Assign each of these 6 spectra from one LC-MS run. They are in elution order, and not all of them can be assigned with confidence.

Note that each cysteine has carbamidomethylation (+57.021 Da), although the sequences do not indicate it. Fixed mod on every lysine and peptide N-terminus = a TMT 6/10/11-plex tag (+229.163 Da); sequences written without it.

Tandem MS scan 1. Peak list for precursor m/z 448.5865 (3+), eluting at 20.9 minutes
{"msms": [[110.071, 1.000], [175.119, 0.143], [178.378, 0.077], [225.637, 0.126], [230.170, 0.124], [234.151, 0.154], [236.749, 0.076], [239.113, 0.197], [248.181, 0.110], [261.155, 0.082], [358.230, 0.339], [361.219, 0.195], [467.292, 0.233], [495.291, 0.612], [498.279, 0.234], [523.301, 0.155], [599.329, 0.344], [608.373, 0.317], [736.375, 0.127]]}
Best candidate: QHLHTHVSR (0.95)
PTMs: only the fixed ones | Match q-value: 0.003
Peak annotations: {"imm. H": 110.071, "y1": 175.119, "intact tag": 230.170, "int HT": 239.113, "b1": 358.230, "y3": 361.219, "a2": 467.292, "b2": 495.291, "y4": 498.279, "y5": 599.329, "b3": 608.373}

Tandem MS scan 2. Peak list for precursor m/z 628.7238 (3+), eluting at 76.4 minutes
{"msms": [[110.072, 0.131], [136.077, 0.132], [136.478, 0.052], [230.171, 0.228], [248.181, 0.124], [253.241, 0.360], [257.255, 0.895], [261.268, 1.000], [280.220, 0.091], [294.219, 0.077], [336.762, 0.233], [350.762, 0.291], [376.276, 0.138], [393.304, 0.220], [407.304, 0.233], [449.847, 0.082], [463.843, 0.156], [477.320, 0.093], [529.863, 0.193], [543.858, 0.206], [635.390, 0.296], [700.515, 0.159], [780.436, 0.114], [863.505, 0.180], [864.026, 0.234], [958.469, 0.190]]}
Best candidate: KLILCYGTTK (0.98)
PTMs: only the fixed ones | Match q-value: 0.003
Peak annotations: {"imm. Y": 136.077, "intact tag": 230.171, "b1++": 294.219, "b2++": 350.762, "y1": 376.276, "b3++": 407.304, "b4++": 463.843, "y2": 477.320, "b5++": 543.858, "y4": 635.390, "b2": 700.515, "y5-H2O": 780.436, "y6": 958.469}

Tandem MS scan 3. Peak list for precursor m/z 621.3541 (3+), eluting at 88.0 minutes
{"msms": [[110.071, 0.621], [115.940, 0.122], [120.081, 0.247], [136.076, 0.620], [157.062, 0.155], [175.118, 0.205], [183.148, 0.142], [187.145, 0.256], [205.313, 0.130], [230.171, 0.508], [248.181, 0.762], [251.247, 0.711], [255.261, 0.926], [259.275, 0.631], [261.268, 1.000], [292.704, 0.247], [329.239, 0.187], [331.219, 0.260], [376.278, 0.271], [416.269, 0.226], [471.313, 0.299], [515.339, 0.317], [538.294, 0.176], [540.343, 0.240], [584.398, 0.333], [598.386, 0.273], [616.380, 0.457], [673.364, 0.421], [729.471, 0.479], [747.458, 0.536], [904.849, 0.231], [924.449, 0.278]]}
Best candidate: no reliable match

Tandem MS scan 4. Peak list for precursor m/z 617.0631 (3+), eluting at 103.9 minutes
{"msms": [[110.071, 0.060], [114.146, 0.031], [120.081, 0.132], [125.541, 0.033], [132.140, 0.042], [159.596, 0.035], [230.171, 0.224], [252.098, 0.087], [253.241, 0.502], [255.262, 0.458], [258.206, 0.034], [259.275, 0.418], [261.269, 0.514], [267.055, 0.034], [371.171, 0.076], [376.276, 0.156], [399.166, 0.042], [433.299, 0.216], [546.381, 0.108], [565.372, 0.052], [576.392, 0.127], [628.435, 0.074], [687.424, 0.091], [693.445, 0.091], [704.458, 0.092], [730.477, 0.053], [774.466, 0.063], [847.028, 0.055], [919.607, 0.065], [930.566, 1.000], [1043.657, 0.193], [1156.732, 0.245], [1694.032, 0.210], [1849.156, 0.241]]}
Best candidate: EKVDLLFLGK (0.95)
PTMs: only the fixed ones | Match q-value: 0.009
Peak annotations: {"imm. F": 120.081, "intact tag": 230.171, "y1": 376.276, "y2": 433.299, "y3": 546.381, "y4": 693.445, "y6": 919.607, "b4": 930.566, "b5": 1043.657, "b6": 1156.732}

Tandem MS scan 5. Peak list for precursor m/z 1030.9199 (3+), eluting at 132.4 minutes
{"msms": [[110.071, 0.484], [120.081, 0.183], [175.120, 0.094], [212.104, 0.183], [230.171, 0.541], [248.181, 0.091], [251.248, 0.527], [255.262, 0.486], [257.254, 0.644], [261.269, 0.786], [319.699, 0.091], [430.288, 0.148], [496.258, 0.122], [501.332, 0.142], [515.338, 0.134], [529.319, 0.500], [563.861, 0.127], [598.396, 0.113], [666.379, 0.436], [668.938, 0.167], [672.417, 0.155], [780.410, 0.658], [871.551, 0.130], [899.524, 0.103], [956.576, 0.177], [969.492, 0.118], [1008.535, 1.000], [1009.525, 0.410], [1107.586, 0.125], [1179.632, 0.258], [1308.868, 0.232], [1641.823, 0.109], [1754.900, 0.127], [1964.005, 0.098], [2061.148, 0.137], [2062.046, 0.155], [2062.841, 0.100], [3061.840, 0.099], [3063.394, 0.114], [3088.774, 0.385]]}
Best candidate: SLIEKPPILGGSFNPITGTMLSGFR (0.90)
PTMs: only the fixed ones | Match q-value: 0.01
Peak annotations: {"imm. F": 120.081, "y1": 175.120, "intact tag": 230.171, "b2": 430.288, "b5++": 515.338, "b6++": 563.861, "b8++": 668.938, "b4": 672.417, "b14++": 956.576, "y9": 969.492, "y11": 1179.632, "y16": 1641.823, "y17": 1754.900}

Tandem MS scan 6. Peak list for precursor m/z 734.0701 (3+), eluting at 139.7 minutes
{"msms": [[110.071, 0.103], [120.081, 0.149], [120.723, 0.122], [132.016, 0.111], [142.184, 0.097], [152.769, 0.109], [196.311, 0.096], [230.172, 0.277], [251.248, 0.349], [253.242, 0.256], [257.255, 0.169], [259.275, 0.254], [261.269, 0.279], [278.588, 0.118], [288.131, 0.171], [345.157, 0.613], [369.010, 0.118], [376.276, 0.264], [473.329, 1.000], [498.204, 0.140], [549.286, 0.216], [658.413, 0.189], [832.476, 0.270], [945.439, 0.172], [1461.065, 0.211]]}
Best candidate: no confident match

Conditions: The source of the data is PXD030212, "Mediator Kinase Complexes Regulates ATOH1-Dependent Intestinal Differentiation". Sample origin: Mus musculus. The protein sample was treated with trypsin for digestion. Which instrument? Orbitrap Exploris 480.